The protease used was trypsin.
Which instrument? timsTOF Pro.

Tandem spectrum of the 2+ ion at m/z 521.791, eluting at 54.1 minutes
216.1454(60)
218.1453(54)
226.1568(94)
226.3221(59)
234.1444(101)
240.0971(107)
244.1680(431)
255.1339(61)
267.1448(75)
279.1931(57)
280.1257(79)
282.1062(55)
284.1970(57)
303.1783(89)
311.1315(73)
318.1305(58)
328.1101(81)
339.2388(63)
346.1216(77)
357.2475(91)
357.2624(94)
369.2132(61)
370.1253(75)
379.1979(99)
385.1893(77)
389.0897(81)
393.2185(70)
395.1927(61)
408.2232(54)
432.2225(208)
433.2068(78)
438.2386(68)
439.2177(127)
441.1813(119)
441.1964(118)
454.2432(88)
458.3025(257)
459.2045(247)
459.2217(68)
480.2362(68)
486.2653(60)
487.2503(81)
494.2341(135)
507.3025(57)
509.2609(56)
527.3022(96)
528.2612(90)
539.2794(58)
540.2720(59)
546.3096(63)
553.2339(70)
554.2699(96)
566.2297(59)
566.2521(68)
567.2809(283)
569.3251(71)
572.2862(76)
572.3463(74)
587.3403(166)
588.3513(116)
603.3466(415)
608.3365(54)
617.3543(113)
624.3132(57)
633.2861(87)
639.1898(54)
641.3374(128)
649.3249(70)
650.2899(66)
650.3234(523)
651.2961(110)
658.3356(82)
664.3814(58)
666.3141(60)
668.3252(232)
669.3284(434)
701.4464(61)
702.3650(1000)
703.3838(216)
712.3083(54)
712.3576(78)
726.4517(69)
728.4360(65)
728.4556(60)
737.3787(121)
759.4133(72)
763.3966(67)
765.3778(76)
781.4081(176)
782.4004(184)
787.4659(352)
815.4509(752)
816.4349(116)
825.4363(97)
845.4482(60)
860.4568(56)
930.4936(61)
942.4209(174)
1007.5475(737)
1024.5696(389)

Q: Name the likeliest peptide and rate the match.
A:
  QVLDETLPK - very high

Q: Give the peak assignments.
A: 244.1680 y2 | 357.2475 y3 | 458.3025 y4 | 587.3403 y5 | 702.3650 y6 | 815.4509 y7 | 408.2232 y7++ | 226.1568 y2-H2O | 339.2388 y3-H2O | 569.3251 y5-H2O | 438.2386 b4-H2O | 439.2177 b4-NH3 | 567.2809 b5-H2O | 668.3252 b6-H2O | 781.4081 b7-H2O | 782.4004 b7-NH3 | 346.1216 internal DET

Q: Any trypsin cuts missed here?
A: No missed cleavages.